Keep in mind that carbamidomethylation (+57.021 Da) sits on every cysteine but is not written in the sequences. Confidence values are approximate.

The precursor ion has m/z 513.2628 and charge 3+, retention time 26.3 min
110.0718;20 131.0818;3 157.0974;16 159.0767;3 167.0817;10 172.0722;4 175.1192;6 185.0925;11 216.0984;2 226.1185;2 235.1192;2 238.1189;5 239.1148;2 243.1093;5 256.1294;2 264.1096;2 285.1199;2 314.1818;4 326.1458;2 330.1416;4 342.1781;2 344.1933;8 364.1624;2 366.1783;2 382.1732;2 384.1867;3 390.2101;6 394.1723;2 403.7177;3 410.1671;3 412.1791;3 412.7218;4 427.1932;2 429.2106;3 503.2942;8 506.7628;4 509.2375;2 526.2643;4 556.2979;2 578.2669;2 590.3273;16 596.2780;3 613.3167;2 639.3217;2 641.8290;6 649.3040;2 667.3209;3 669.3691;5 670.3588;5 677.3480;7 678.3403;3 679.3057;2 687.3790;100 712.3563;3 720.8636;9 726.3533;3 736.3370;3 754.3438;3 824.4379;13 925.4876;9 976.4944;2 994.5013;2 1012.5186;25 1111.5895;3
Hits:
#1 PSAGNVSTHPSLSQR: very strong, 99%
Chemical formula: C63H104N22O23; Monoisotopic mass: 1536.7645 Da; Error: +1.4 ppm; Bonds covered: 13 of 14; Taxon: Homo sapiens; Measured neutral mass: 1536.767 Da
Annotated peaks: y1 +R 175.1192, y3 +SQ 390.2101, y4 +L 503.2942, y5 +S 590.3273, y6 +P 687.3790, y6(2+) 344.1933, y7 +H 824.4379, y7(2+) 412.7218, y8 +T 925.4876, y9 +S 1012.5186, y9(2+) 506.7628, y10 +V 1111.5895, y10(2+) 556.2979, y11(2+) +N 613.3167, y12(2+) +G 641.8290, y13(2+) +A 677.3480, y14(2+) +S 720.8636, b2 +PS 185.0925, b3 +A 256.1294, b5 +GN 427.1932, b6 +V 526.2643, y6-H2O 669.3691, y6-NH3 670.3588, y7-H2O(2+) 403.7177, y9-H2O 994.5013, y14-NH3(2+) 712.3563, b2-H2O 167.0817, b3-H2O 238.1189, b5-NH3 410.1671, b6-NH3 509.2375, a2 157.0974, int SA-CO 131.0818, int SA 159.0767, int GN 172.0722, int SQ 216.0984, int HP 235.1192, int TH 239.1148, int AGN 243.1093, int STH 326.1458, int SAGN 330.1416, int AGNV 342.1781, imm H 110.0718

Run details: Sample organism: Homo sapiens. Enzymatic digestion was performed using trypsin. Fragmentation | HCD.